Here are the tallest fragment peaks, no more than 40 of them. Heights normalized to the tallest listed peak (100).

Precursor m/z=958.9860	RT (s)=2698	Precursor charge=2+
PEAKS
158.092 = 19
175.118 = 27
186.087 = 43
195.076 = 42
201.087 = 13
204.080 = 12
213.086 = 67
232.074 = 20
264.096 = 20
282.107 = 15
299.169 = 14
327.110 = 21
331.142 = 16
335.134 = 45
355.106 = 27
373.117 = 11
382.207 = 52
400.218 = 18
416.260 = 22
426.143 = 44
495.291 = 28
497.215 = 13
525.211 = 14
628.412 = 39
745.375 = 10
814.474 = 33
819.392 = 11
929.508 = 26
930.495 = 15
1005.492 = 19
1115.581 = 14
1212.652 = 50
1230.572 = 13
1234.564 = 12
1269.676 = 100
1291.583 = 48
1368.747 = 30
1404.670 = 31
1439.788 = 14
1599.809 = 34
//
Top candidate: (cam)-GAITIIGGGDSVAATEQSGR, tentative, 40%
Measured neutral mass: 1915.957 Da
Fragment matches: a2 158.092, y1 175.118, b2 186.087, b3 299.169, b4-H2O 382.207, b4 400.218, b5-H2O 495.291, y8 819.392, y10 1005.492, y13 1234.564, y14 1291.583, y15 1404.670

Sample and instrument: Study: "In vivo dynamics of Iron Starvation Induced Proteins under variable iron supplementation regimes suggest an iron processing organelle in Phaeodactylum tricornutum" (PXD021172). The biological source of the sample is Phaeodactylum tricornutum. Sample details: material: cells. Digestion protease: trypsin. Spectra from Q Exactive Plus.